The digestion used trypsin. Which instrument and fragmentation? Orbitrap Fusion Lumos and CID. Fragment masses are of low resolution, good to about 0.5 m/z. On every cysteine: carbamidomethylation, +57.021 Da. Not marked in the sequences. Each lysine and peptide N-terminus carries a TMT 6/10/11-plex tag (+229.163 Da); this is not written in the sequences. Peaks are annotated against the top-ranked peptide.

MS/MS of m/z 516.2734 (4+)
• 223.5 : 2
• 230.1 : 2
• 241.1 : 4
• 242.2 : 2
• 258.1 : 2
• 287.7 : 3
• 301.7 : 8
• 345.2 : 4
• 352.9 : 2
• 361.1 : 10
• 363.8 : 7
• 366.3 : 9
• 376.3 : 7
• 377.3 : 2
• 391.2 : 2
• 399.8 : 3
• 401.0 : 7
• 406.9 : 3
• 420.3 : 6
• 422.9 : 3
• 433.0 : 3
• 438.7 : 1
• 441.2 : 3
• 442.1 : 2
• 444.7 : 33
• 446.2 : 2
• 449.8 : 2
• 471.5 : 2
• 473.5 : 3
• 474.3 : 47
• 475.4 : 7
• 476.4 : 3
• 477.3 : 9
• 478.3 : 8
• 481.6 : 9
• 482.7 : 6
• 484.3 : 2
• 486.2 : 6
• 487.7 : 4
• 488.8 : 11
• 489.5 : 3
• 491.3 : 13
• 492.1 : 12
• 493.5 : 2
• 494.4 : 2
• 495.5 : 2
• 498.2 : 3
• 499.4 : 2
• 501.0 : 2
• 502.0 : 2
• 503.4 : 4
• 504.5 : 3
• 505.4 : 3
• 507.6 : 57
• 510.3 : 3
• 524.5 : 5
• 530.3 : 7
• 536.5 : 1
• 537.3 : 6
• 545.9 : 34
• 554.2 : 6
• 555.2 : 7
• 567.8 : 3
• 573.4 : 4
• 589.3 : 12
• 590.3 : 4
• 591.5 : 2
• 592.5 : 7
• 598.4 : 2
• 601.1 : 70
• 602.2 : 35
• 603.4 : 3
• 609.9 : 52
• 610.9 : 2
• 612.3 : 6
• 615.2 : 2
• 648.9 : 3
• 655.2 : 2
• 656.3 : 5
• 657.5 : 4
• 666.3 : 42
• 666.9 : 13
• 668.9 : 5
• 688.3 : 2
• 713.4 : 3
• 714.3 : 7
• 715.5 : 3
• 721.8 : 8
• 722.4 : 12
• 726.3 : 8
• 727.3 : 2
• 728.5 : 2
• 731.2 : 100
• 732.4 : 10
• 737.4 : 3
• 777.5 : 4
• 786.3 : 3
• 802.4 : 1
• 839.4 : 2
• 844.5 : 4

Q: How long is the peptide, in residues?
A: Its length is 15 residues.

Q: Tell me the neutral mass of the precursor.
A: The expression (m/z − 1.00728) × 4 evaluates to 2061.064 Da.

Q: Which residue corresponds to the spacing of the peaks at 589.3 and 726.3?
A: The step is 137.0; histidine (H) has residue mass 137.1 and matches it.

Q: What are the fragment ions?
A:
345.2: y3
589.3: y5
726.3: y6
839.4: y7
488.8: y8²⁺
545.9: y9²⁺
609.9: y10²⁺
666.3: y11²⁺
444.7: y11³⁺
731.2: y12²⁺
361.1: b1
301.7: b3²⁺
366.3: b4²⁺
844.5: b5
713.4: b4-H2O
474.3: y4 or b2
590.3: y5 iso1
727.3: y6 iso1

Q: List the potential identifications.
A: MIQELQNHIHDEGLR
Match probability: 99%

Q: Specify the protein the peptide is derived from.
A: Cullin-2 (CUL2, Q13617), residues 311 to 325.

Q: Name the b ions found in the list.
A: b1, b3, b4 and b5.